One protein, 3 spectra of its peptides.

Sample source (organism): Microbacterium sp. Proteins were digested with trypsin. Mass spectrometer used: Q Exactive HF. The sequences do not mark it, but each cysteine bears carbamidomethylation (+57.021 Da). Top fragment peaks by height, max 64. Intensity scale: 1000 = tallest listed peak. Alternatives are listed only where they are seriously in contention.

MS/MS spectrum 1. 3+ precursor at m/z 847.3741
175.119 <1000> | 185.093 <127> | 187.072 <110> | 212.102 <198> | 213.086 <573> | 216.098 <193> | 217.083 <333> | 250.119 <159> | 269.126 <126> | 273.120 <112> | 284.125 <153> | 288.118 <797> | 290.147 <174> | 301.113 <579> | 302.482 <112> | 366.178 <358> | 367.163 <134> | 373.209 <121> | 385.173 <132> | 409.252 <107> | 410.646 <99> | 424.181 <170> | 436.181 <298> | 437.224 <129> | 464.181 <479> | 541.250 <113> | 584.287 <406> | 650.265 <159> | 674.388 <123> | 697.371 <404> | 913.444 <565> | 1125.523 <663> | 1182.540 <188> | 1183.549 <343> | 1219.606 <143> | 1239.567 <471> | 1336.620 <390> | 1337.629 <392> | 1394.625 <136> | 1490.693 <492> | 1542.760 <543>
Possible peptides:
  ADNYWNTGQPGPGGPDSEIFFDR - confident
Peak labels:
175.119 <1000> y1 | 185.093 <127> int. PD-CO | 187.072 <110> b2 | 212.102 <198> int. GPG | 213.086 <573> int. PD | 216.098 <193> int. NT | 217.083 <333> int. SE | 250.119 <159> none | 269.126 <126> int. GPGG | 273.120 <112> a3 | 284.125 <153> none | 288.118 <797> none | 290.147 <174> y2 | 301.113 <579> b3 | 302.482 <112> none | 366.178 <358> int. PGPGG | 367.163 <134> none | 373.209 <121> none | 385.173 <132> none | 409.252 <107> none | 410.646 <99> none | 424.181 <170> int. PGGPD | 436.181 <298> a4 | 437.224 <129> none | 464.181 <479> b4 | 541.250 <113> none | 584.287 <406> y4 | 650.265 <159> b5 | 674.388 <123> none | 697.371 <404> y5 | 913.444 <565> y7 | 1125.523 <663> y9 | 1182.540 <188> y10 | 1183.549 <343> none | 1219.606 <143> none | 1239.567 <471> y11 | 1336.620 <390> y12 | 1337.629 <392> y12 isotope | 1394.625 <136> none | 1490.693 <492> y14 | 1542.760 <543> none

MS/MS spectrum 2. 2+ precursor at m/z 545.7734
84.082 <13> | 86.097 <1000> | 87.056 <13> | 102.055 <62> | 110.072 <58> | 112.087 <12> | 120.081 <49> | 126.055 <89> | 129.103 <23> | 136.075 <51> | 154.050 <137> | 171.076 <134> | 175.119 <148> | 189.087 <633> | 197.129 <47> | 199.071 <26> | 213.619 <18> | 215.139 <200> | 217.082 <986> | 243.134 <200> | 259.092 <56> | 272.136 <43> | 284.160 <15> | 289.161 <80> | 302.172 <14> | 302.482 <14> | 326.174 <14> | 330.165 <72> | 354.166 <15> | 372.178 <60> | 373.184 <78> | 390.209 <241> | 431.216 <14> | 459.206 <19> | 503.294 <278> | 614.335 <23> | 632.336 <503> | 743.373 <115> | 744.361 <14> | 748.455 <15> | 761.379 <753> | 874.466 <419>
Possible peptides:
  SEIEEITNR - confident
Peak labels:
84.082 <13> none | 86.097 <1000> Imm-L/I | 87.056 <13> Imm-N | 102.055 <62> Imm-E | 110.072 <58> none | 112.087 <12> Imm-R-NH3 | 120.081 <49> none | 126.055 <89> none | 129.103 <23> none | 136.075 <51> none | 154.050 <137> none | 171.076 <134> none | 175.119 <148> y1 | 189.087 <633> a2 | 197.129 <47> int. IT-H2O | 199.071 <26> b2-H2O | 213.619 <18> none | 215.139 <200> int. IT | 217.082 <986> b2 | 243.134 <200> int. EI | 259.092 <56> int. EE | 272.136 <43> y2-NH3 | 284.160 <15> none | 289.161 <80> y2 | 302.172 <14> a3 | 302.482 <14> none | 326.174 <14> none | 330.165 <72> b3 | 354.166 <15> int. EIE-H2O | 372.178 <60> int. EIE | 373.184 <78> y3-NH3 | 390.209 <241> y3 | 431.216 <14> a4 | 459.206 <19> b4 | 503.294 <278> y4 | 614.335 <23> none | 632.336 <503> y5 | 743.373 <115> y6-H2O | 744.361 <14> none | 748.455 <15> none | 761.379 <753> y6 | 874.466 <419> y7

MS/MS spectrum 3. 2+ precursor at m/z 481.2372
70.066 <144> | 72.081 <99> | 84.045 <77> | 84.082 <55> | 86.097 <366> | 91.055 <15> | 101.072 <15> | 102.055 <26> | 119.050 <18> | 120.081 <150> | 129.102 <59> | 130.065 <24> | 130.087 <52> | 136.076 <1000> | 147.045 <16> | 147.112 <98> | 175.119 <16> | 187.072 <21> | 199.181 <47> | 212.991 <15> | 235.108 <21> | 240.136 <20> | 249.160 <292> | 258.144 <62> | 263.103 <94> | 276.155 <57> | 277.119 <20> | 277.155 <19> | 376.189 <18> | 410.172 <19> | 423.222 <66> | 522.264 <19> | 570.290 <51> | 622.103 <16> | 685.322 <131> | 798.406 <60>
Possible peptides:
  YLDFFEK - confident
Peak labels:
70.066 <144> none | 72.081 <99> none | 84.045 <77> Imm-E-H2O | 84.082 <55> Imm-K-NH3 | 86.097 <366> Imm-L/I | 91.055 <15> none | 101.072 <15> none | 102.055 <26> Imm-E | 119.050 <18> none | 120.081 <150> Imm-F | 129.102 <59> y1-H2O | 130.065 <24> none | 130.087 <52> y1-NH3 | 136.076 <1000> Imm-Y | 147.045 <16> none | 147.112 <98> y1 | 175.119 <16> none | 187.072 <21> none | 199.181 <47> none | 212.991 <15> none | 235.108 <21> int. DF-CO | 240.136 <20> none | 249.160 <292> a2 | 258.144 <62> y2-H2O | 263.103 <94> int. DF | 276.155 <57> y2 | 277.119 <20> int. FE | 277.155 <19> b2 | 376.189 <18> int. LDF | 410.172 <19> int. DFF | 423.222 <66> y3 | 522.264 <19> none | 570.290 <51> y4 | 622.103 <16> none | 685.322 <131> y5 | 798.406 <60> y6

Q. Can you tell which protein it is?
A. Alanine--tRNA ligase (alaS, A0AAD3X4U3, Microbacterium maritypicum).

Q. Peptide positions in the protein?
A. YLDFFEK (10-16), ADNYWNTGQPGPGGPDSEIFFDR (156-178), SEIEEITNR (617-625).

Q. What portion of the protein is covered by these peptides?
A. 39 out of 886 residues (4%).